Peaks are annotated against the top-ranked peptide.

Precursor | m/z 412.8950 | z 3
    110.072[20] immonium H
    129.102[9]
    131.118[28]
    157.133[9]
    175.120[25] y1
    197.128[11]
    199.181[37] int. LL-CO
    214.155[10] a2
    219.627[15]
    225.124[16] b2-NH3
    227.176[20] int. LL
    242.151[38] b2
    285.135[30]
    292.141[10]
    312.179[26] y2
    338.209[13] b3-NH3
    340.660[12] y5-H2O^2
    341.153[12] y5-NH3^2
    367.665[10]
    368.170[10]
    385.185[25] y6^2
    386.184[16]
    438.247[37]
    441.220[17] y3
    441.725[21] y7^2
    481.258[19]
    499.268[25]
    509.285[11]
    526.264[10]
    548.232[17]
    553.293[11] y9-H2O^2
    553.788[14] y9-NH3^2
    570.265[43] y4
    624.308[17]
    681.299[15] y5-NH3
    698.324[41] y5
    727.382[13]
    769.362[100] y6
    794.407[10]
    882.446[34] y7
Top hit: LQLLAQEEHR 0.99
Molecular formula: C53H89N17O17
Backbone bonds with an ion: 8 of 9
Neutral mass: 1235.663 Da
Residues whose order the peaks leave open: L1-Q2
Likely co-fragmented peptide: HFTILDAPGHK (3+), giving b2 285.135, b3 386.184, y4 438.247, b4 499.268, y5 509.285, y6 624.308, b6 727.382

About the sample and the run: The digestion used trypsin. Data were collected with HCD fragmentation on Orbitrap Fusion Lumos.